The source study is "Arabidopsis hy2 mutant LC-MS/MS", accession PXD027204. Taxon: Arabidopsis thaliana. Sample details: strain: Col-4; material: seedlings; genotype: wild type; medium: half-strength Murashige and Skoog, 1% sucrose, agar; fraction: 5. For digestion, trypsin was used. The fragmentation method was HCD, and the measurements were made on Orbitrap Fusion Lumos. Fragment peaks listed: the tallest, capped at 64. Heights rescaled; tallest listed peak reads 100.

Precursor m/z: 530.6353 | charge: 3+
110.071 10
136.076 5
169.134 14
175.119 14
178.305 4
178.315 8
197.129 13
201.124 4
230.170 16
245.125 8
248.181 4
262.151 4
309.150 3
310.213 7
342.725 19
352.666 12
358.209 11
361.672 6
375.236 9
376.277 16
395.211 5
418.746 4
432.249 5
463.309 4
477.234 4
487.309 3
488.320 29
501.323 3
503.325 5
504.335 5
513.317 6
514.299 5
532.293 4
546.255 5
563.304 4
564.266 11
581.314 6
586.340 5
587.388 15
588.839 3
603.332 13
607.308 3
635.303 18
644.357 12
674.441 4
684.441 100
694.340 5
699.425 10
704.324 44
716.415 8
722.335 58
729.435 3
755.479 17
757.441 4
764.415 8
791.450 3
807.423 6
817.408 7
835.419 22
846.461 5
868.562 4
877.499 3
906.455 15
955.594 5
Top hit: (+229.16)-SC(+57.02)SASLAPVILSR 99%
Mods: a TMT 6/10/11-plex tag on the N-terminus and carbamidomethylation on C2; Formula: C65[13C]4H121N18[15N]O21S; Share of listed intensity explained: 70%; Observed mass: 1588.884 Da; Residues the ladder does not order: S1-C2
Ions assigned: 169.134 is int PV-CO, 175.119 is y1+, 197.129 is int PV, 201.124 is int SL, 230.170 is whole tag, 245.125 is y2-NH3+, 262.151 is y2+, 310.213 is int PVI, 342.725 is y6++, 358.209 is y3-NH3+, 375.236 is y3+, 477.234 is b2+, 488.320 is y4+, 546.255 is b3-H2O+, 564.266 is b3+, 587.388 is y5+, 607.308 is a4+, 635.303 is b4+, 684.441 is y6+, 694.340 is a5+, 704.324 is b5-H2O+, 722.335 is b5+, 755.479 is y7+, 807.423 is a6+, 817.408 is b6-H2O+, 835.419 is b6+, 868.562 is y8+, 906.455 is b7+, 955.594 is y9+